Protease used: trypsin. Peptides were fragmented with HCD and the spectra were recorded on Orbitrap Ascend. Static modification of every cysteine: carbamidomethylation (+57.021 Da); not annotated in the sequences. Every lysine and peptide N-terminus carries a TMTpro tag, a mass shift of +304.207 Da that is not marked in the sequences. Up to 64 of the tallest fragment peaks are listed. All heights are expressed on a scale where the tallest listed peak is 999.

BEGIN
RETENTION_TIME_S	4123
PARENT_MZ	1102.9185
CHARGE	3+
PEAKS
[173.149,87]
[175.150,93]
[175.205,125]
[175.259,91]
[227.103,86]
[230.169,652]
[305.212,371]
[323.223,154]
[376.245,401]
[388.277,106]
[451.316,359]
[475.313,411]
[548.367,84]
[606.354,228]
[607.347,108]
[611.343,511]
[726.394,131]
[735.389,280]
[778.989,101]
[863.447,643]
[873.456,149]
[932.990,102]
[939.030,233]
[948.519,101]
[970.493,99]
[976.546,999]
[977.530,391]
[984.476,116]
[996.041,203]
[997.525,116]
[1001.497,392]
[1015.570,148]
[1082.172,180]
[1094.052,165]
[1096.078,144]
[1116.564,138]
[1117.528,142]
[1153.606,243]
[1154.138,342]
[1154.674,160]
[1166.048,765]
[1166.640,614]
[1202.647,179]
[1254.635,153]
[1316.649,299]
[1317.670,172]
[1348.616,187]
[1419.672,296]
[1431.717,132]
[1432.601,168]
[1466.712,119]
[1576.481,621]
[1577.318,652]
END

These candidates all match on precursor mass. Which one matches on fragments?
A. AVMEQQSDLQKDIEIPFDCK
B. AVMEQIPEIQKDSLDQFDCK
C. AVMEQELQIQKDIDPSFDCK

Answer: B, AVMEQIPEIQKDSLDQFDCK. Matched b and y ions per candidate: 9 for A, 13 for B and 8 for C.

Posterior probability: 0.99
Matched peaks: 305.212 [tag ion] | 376.245 [b1] | 451.316 [y1] | 475.313 [b2] | 606.354 [b3] | 611.343 [y2] | 735.389 [b4] | 863.447 [b5] | 873.456 [y4] | 976.546 [b6] | 984.476 [y5-NH3] | 996.041 [b12++] | 1001.497 [y5] | 1015.570 [int(PEIQKD)] | 1153.606 [b15++] | 1202.647 [b8] | 1316.649 [y8]